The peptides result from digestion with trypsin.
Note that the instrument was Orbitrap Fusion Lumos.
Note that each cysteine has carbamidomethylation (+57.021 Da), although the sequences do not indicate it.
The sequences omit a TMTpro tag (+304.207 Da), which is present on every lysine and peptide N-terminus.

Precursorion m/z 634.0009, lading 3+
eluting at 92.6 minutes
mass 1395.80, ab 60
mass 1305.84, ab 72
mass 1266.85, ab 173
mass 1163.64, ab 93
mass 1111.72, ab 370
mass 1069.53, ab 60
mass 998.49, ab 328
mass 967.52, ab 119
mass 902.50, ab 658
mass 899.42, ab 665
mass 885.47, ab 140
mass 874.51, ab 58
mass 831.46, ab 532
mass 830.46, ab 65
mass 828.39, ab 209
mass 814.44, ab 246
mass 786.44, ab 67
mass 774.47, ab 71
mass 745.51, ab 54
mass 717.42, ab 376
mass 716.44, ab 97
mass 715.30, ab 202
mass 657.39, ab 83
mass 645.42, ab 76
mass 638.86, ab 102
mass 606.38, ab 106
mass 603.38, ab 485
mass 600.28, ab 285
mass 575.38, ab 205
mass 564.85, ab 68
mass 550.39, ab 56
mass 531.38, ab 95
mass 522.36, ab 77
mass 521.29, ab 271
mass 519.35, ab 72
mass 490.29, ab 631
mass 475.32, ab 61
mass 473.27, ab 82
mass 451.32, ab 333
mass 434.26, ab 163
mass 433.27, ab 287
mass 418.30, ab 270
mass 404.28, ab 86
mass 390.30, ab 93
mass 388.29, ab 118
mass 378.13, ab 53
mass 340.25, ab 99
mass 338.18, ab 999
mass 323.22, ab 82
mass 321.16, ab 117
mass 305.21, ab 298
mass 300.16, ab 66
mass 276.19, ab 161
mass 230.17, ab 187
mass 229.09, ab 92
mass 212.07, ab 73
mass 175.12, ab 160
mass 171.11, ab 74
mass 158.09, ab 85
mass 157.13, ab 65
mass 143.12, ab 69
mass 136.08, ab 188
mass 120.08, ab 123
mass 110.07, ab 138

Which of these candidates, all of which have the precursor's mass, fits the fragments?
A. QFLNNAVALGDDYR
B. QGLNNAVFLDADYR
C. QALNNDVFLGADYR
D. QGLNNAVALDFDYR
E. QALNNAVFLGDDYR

Choice D, QGLNNAVALDFDYR. Matching b and y ions: 3 for A, 11 for B, 3 for C, 14 for D and 3 for E.

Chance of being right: 0.99
Peak annotations: {"175.12": "y1", "338.18": "y2", "600.28": "y4", "715.30": "y5", "828.39": "y6", "899.42": "y7", "998.49": "y8", "1069.53": "y9", "433.27": "b1", "490.29": "b2", "603.38": "b3", "717.42": "b4", "831.46": "b5", "902.50": "b6", "158.09": "y1-NH3", "321.16": "y2-NH3", "473.27": "b2-NH3", "814.44": "b5-NH3", "885.47": "b6-NH3", "575.38": "a3", "874.51": "a6", "143.12": "internal-GL-CO", "171.11": "internal-GL", "229.09": "internal-NN", "300.16": "internal-ALD", "378.13": "internal-DFD", "120.08": "Imm-F", "136.08": "Imm-Y", "305.21": "cleaved tag"}